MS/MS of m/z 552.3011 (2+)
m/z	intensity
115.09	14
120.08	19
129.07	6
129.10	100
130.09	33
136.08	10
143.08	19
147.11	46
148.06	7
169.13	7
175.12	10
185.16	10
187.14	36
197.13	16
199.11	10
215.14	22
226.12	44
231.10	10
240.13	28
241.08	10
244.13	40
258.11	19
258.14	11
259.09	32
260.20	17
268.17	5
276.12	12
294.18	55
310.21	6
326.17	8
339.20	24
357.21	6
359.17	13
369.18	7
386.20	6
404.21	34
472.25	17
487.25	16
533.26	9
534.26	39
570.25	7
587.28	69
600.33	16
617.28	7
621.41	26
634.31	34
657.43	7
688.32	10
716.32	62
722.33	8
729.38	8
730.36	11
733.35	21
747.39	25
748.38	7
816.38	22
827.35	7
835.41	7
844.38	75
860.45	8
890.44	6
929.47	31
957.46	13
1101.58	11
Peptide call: AATLLTEKQE (0.99)
Mods: none
Chemical formula: C47H82N12O18
Cleavages seen: 8 of 9
Order not fixed by the main ion series: none
Matched peaks: 148.06 is y1, 276.12 is y2, 404.21 is y3, 533.26 is y4, 634.31 is y5, 747.39 is y6, 143.08 is b2, 244.13 is b3, 357.21 is b4, 258.11 is y2-H2O, 259.09 is y2-NH3, 386.20 is y3-H2O, 617.28 is y5-NH3, 729.38 is y6-H2O, 730.36 is y6-NH3, 226.12 is b3-H2O, 339.20 is b4-H2O, 115.09 is a2, 487.25 is int(TEKQ)
Likely also present: RSDLDEQLK, charge 2, m/z 552.29; its peaks: 147.11 is y1, 260.20 is y2, 359.17 is b3, 472.25 is b4, 587.28 is b5, 716.32 is b6, 844.38 is b7, 957.46 is b8

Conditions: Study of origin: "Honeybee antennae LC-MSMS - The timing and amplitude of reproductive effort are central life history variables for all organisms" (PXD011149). The material is from Apis mellifera. Digestion: trypsin. Spectrometer: Q Exactive.